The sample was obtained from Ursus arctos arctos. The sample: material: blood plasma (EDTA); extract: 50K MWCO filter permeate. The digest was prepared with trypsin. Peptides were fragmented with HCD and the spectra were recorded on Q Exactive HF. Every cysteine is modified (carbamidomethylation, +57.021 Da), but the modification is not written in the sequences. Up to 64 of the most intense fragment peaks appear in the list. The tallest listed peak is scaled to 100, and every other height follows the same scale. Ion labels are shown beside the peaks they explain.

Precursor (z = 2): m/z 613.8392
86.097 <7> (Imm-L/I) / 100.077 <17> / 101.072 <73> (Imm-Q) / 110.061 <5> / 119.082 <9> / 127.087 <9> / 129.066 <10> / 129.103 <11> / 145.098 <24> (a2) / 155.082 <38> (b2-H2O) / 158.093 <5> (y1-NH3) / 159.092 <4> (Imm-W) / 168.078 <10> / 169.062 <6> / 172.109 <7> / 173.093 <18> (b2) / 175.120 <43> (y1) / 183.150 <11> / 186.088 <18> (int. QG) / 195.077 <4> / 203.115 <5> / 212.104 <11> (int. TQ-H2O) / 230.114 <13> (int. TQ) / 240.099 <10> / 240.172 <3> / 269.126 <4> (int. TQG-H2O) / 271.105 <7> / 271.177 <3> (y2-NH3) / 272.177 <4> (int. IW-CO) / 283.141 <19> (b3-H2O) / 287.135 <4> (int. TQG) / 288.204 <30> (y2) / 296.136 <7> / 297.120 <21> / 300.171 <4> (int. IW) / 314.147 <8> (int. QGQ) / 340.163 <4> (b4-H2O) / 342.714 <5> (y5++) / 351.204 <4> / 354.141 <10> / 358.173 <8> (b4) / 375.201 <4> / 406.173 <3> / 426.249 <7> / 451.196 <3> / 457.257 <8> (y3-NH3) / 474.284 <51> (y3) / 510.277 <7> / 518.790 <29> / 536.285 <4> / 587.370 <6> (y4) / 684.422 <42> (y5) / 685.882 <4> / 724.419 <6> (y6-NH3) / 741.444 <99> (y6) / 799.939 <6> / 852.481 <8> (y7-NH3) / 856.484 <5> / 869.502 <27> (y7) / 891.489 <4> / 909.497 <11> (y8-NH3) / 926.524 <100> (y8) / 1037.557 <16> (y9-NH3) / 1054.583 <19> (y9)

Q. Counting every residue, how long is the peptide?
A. The peptide has 11 residues.

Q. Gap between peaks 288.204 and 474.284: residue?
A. A residue mass of 186.079, that of tryptophan (W), matches the observed gap of 186.080.

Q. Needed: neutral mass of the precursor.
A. That works out to 1225.664 Da: (m/z − 1.00728) × 2.

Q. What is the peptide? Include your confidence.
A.
1. ATQGQGPIWLR [99%]

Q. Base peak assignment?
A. The peak at m/z 926.524 comes from y8, that is, the last 8 residues (GQGPIWLR), charge 1+.

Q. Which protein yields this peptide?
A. CD5 molecule like (CD5L, A0A452R9W8, Ursus americanus), residues 193 to 203 (shared; other genes: 1).

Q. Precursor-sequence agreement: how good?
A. Error in ppm: +5.8 (calculated m/z 613.8357).